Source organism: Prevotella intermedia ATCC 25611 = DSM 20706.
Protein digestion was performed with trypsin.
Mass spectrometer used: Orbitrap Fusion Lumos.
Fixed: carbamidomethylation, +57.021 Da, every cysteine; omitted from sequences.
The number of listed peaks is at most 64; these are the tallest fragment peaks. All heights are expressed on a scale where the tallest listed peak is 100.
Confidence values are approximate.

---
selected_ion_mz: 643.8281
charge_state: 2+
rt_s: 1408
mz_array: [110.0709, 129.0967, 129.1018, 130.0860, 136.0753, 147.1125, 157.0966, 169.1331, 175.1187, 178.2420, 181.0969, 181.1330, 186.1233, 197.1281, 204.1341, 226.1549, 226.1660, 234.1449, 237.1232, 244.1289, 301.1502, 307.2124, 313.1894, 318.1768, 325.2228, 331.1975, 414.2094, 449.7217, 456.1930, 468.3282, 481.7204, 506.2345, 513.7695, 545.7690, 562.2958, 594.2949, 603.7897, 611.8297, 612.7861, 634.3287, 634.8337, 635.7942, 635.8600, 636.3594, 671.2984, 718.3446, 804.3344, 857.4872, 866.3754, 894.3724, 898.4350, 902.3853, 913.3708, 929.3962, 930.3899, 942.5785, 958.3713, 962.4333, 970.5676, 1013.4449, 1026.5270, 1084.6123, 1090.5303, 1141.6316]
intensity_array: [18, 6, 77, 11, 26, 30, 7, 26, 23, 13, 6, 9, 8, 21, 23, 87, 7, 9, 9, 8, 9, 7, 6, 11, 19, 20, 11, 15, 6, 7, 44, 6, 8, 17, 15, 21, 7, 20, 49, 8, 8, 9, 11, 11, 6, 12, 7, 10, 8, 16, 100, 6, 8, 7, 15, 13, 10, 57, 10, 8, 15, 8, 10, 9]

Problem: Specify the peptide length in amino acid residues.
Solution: Peptide length = 11 residues.

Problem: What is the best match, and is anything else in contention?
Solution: VPKPM[Oxidation]AGMHFR, probability 0.95

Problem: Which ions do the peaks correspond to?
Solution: 110.07 = Imm-H, 169.13 = a2, 175.12 = y1, 197.13 = b2, 307.21 = b3-H2O, 325.22 = b3, 449.72 = y8-CH4SO^2, 481.72 = y8^2, 513.77 = y9-CH4SO^2, 545.77 = y9^2, 562.30 = y10-CH4SO^2, 594.29 = y10^2, 611.83 = prec-CH4SO^2, 718.34 = y6, 898.44 = y8-CH4SO, 962.43 = y8, 1026.53 = y9-CH4SO, 1090.53 = y9
Probably mixed in: RIVVTNSSINGK (2+), giving 147.11 = y1, 204.13 = y2, 318.18 = y3, 468.33 = b4, 857.49 = b8, 970.57 = b9, 1084.61 = b10, 1141.63 = b11